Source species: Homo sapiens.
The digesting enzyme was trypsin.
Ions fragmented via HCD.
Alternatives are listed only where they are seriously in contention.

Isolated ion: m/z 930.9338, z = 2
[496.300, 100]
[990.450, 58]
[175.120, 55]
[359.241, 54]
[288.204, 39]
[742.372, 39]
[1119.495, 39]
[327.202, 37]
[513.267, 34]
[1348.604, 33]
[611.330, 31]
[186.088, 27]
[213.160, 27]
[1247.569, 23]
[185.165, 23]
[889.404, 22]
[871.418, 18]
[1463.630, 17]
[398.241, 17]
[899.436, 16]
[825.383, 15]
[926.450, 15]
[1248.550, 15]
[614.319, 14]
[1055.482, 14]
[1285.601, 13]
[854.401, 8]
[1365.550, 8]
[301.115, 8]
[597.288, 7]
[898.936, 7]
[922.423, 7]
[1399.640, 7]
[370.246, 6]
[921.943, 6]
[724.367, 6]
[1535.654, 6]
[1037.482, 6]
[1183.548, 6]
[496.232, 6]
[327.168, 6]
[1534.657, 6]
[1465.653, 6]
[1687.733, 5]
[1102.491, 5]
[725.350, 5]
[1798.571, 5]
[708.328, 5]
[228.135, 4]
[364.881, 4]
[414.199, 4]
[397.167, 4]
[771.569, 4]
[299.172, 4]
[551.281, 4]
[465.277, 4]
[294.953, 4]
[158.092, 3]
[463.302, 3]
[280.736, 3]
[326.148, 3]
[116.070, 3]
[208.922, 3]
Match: VLNADTQETMM[Oxidation]DHALR
Chance of being right: 0.55
Next best: VLNADTQETM[Oxidation]MDHALR (0.45)
The doubt is over which residue is modified.
From protein: Amyloid-beta A4 precursor protein-binding family A member 2 (APBA2, Q99767)
Residues: 440-455
Organism: Homo sapiens
Observed mass: 1859.853 Da
Marked peaks (top candidate): [(158.092, "y1-NH3"), (175.120, "y1"), (185.165, "a2"), (186.088, "internal-NA"), (213.160, "b2"), (228.135, "internal-LN"), (288.204, "y2"), (299.172, "internal-LNA"), (301.115, "internal-NAD"), (327.202, "b3"), (359.241, "y3"), (370.246, "a4"), (398.241, "b4"), (414.199, "internal-LNAD"), (496.300, "y4"), (513.267, "b5"), (597.288, "b6-NH3"), (611.330, "y5"), (614.319, "b6"), (724.367, "b7-H2O"), (725.350, "b7-NH3"), (742.372, "b7"), (854.401, "b8-NH3"), (871.418, "b8"), (889.404, "y7"), (898.936, "prec-CH4SO^2"), (922.423, "prec-NH3^2"), (926.450, "y8-CH4SO"), (990.450, "y8"), (1119.495, "y9"), (1183.548, "y10-CH4SO"), (1348.604, "y11"), (1399.640, "y12-CH4SO"), (1463.630, "y12"), (1534.657, "y13"), (1535.654, "y13+i")]